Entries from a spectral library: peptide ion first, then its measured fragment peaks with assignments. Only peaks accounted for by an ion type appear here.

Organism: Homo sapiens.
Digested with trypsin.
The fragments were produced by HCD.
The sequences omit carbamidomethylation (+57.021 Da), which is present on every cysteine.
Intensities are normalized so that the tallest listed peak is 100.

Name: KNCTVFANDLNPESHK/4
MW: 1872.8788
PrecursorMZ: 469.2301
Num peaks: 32
110.072 19 immonium H
120.082 100 immonium F
129.103 13 y1-H2O
147.114 8 y1
186.088 4 AN internal
191.119 22 FA-CO internal
201.125 7 TV internal
219.115 12 FA internal
230.078 9 ND internal
275.083 9 NC internal
284.174 9 y2
299.156 4 y5++
301.115 13 AND internal
343.163 8 NDL internal
371.206 9 y3
448.185 9 FAND internal
451.198 8 PESH internal
486.217 21 b4-H2O
504.227 26 b4
527.256 9 y9++
527.754 10 y9++ M+1
562.772 10 y10++
579.295 6 y5-H2O
585.283 3 b5-H2O
597.303 53 y5
603.295 23 b5
636.302 12 y11++
711.343 27 y6
750.357 3 b6
824.426 12 y7
939.458 11 y8
1053.499 10 y9
Estimated confidence: 0.99